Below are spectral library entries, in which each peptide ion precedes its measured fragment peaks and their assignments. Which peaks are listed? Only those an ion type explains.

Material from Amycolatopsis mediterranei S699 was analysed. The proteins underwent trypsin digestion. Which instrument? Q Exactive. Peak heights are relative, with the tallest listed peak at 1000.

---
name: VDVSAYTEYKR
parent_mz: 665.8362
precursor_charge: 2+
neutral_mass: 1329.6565
masses: [131.081, 136.075, 141.066, 159.076, 175.119, 187.107, 215.102, 240.134, 258.144, 284.123, 302.134, 303.213, 314.170, 373.170, 383.191, 401.200, 430.218, 454.233, 465.736, 466.280, 472.242, 509.252, 549.788, 558.786, 595.321, 616.302, 656.833, 696.366, 842.394, 859.430, 930.468, 999.490, 1000.468, 1017.499, 1116.562, 1231.588]
heights: [24, 130, 19, 31, 241, 314, 583, 77, 22, 63, 76, 33, 126, 84, 89, 58, 76, 19, 86, 135, 22, 260, 42, 234, 95, 112, 26, 471, 19, 651, 535, 33, 56, 1000, 231, 135]
ann: ["internal-SA-CO", "imm. Y", "internal-SA-H2O", "internal-SA", "y1+", "a2+", "b2+", "internal-VSA-H2O", "internal-VSA", "internal-DVS-H2O", "internal-DVS", "y2+", "b3+", "internal-DVSA", "b4-H2O+", "b4+", "y6++", "b5-H2O+", "y7++", "y3+", "b5+", "y8++", "y9-H2O++", "y9++", "y4+", "y10++", "p-H2O++", "y5+", "y6-NH3+", "y6+", "y7+", "y8-H2O+", "y8-NH3+", "y8+", "y9+", "y10+"]
Chance of being right: 99%

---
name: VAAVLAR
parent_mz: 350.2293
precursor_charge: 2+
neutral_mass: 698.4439
masses: [72.081, 86.097, 112.087, 115.087, 143.083, 143.118, 158.092, 171.113, 175.119, 185.129, 213.159, 214.156, 229.129, 242.149, 246.156, 284.197, 342.213, 355.233, 359.239, 458.310, 512.320, 529.345, 600.382]
heights: [1000, 113, 11, 24, 19, 490, 24, 347, 160, 18, 11, 11, 45, 92, 42, 30, 47, 23, 160, 147, 11, 517, 252]
ann: ["imm. V", "imm. L/I", "imm. R-NH3", "internal-AA-CO", "internal-AA", "a2+", "y1-NH3+", "b2+", "y1+", "internal-LA", "internal-VL", "a3+", "y2-NH3+", "b3+", "y2+", "internal-AVL", "y3-NH3+", "internal-AAVL", "y3+", "y4+", "y5-NH3+", "y5+", "y6+"]
Chance of being right: 99%